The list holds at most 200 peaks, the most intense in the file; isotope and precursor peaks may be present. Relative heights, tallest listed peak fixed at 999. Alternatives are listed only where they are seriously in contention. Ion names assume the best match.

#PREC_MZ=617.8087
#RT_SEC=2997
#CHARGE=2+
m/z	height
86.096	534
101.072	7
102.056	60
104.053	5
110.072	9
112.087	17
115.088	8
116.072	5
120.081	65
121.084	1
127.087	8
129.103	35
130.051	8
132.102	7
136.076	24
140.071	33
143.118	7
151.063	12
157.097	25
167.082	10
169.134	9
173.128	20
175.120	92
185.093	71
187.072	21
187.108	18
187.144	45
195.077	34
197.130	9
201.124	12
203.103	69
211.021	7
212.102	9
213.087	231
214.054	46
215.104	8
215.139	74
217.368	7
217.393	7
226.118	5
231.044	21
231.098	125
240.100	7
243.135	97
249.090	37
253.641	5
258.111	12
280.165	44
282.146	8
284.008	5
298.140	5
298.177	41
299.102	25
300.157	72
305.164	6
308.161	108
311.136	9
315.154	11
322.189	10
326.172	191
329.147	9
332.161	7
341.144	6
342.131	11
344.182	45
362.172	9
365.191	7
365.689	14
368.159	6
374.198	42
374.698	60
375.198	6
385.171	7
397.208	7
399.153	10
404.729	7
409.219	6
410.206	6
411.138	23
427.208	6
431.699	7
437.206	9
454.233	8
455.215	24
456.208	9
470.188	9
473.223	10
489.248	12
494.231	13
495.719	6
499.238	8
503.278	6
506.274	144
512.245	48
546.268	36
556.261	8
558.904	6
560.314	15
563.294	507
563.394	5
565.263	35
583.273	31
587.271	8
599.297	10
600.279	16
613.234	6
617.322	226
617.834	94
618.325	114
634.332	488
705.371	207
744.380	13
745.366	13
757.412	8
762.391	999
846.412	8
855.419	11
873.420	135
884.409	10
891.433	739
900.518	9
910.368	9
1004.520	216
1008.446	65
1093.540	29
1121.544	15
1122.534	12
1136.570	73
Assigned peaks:
175.12	y1 +R
322.19	y2 +F
409.22	y3 +S
506.27	y4 +P
563.29	y5 +G
634.33	y6 +A
705.37	y7 +A
762.39	y8 +G
891.43	y9 +E
1004.52	y10 +I
231.10	b2 +ET
344.18	b3 +I
473.22	b4 +E
305.16	y2-NH3
489.25	y4-NH3
546.27	y5-NH3
744.38	y8-H2O
745.37	y8-NH3
873.42	y9-H2O
213.09	b2-H2O
326.17	b3-H2O
455.22	b4-H2O
583.27	b6-H2O
102.06	a1
203.10	a2
157.10	int. PS-CO
167.08	int. PS-H2O
185.09	int. PS
187.07	int. EG
187.14	int. TI-CO
197.13	int. TI-H2O
215.14	int. TI
226.12	int. AGP
240.10	int. EGA-H2O
243.14	int. IE
258.11	int. EGA
282.15	int. IEG-H2O
300.16	int. IEG
329.15	int. EGAA
332.16	int. PSF
86.10	imm. L/I
112.09	imm. R-NH3
120.08	imm. F
121.08	imm. F+i
Likeliest peptide: ETIEGAAGPSFR (very strong, 99%)
Modifications: none; Elemental formula: C53H83N15O19; Calculated monoisotopic mass: 1233.5990 Da; Error: +3.1 ppm; Explained intensity: 75%; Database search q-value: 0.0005; Order not fixed by the main ion series: E1-T2

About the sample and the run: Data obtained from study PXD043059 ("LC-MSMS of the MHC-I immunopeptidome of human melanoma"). Sample species: Homo sapiens. The sample: extract: MHC class I immunoprecipitated peptides. The peptides went into the measurement without being digested by a protease. Spectra were acquired on orbitrap.